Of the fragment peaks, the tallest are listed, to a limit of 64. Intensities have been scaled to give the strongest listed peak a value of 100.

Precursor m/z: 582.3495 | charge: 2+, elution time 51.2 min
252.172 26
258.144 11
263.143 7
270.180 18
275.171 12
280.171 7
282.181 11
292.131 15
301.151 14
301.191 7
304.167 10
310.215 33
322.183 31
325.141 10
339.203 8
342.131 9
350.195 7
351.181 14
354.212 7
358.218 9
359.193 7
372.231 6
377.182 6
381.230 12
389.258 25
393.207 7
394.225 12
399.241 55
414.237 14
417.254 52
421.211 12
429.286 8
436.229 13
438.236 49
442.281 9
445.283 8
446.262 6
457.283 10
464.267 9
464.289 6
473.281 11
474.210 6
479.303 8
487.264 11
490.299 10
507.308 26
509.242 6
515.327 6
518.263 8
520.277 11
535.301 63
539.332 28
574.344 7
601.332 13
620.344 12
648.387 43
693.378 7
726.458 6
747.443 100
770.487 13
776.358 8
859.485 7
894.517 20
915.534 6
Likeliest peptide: [Formyl]-IKFPLVYQK (strong)
Explained intensity: 44%
Cleavages seen: 4 of 8
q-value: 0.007
Protein: 60S ribosomal protein L18a (F2CSX2)
Position in protein: 149-157
Taxon: Hordeum vulgare
Observed mass: 1162.684 Da
Residues whose order the peaks leave open: I1-K2, P4-V6, Q8-K9
Explained peaks:
mz,ion
747.443,y6
399.241,b3-18
417.254,b3
438.236,y3
310.215,PLV internal
252.172,b2-18
389.258,a3
894.517,y7
270.180,b2
275.171,y2
421.211,y3-17
473.281,PLVY internal
520.277,y4-17
258.144,y2-17
457.283,FPLV internal
726.458,b6

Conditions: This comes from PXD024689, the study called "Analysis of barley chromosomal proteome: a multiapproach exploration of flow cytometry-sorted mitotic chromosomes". The analysed material came from Hordeum vulgare. Recorded for this sample: strain: Morex. The proteins underwent trypsin digestion. Spectra were acquired on maXis.